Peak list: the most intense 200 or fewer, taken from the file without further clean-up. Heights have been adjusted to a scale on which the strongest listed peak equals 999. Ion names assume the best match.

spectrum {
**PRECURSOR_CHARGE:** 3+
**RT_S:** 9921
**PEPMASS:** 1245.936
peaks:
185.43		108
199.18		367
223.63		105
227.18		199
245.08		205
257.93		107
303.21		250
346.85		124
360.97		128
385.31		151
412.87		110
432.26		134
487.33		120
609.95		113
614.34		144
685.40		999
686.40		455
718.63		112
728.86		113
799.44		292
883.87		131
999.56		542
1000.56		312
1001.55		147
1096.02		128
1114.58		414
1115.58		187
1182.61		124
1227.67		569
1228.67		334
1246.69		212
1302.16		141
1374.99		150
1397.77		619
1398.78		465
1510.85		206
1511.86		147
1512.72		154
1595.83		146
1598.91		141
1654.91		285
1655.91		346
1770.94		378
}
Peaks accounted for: 303.21 = y2, 432.26 = y3, 685.40 = y6, 799.44 = y7, 999.56 = y9, 1114.58 = y10, 1227.67 = y11, 614.34 = y11++, 1397.77 = y13, 1510.85 = y14, 1654.91 = y16, 227.18 = b2, 199.18 = a2, 245.08 = internal DE, 686.40 = y6 iso1, 1000.56 = y9 iso1, 1115.58 = y10 iso1, 1228.67 = y11 iso1, 1398.78 = y13 iso1, 1511.86 = y14 iso1, 1655.91 = y16 iso1
Interpretation: LIDENGAEYETSSNAWSVDGSIGILDSLNPGVEKR
Confidence in the match: 90%
Lower-ranked matches: -
Backbone bonds with an ion: 11 of 34 | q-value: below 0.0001 | Measured neutral mass: 3734.786 Da | Order taken from the database: D3-D19, G20-S21, G23-I24, S27-L28, P30-V32, K34-R35

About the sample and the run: The analysed material came from Chlorobaculum tepidum TLS. Recorded for this sample: material: whole cell lysate; time: 20 hours post incubation. The peptides result from digestion with trypsin. Note that fragmentation was by HCD.